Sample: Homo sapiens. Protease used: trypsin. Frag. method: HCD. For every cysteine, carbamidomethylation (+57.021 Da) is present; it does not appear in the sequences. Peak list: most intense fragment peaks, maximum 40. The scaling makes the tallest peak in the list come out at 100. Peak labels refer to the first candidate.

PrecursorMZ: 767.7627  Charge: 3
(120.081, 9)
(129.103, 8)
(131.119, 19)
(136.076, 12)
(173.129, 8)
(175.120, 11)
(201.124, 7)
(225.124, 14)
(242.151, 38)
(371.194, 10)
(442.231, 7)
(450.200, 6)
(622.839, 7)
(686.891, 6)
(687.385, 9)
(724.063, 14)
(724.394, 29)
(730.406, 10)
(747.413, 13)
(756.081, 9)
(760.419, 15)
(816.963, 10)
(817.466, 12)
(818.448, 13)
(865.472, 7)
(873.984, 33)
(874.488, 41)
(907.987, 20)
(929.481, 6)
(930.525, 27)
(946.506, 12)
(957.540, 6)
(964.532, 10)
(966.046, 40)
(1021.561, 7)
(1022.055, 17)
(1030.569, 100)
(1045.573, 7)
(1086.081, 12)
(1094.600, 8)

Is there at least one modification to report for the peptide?
No.

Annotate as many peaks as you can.
175.120 [y1 +R], 622.839 [y9++], 686.891 [y10++ +K], 760.419 [y11++ +F], 816.963 [y12++ +L], 873.984 [y13++ +N], 930.525 [y14++ +L], 966.046 [y15++ +A], 1030.569 [y16++ +E], 687.385 [y16+++], 1094.600 [y17++ +Q], 242.151 [b2 +LQ], 371.194 [b3 +E], 442.231 [b4 +A], 865.472 [y13-NH3++], 957.540 [y15-NH3++], 1021.561 [y16-H2O++], 1022.055 [y16-NH3++], 1086.081 [y17-NH3++], 225.124 [b2-NH3], 173.129 [int SI-CO], 201.124 [int SI], 120.081 [immonium F], 817.466 [y12++ isotope], 874.488 [y13++ isotope]

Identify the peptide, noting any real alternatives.
LQEALNLFKSIWNNRWLR
Estimated probability: 99%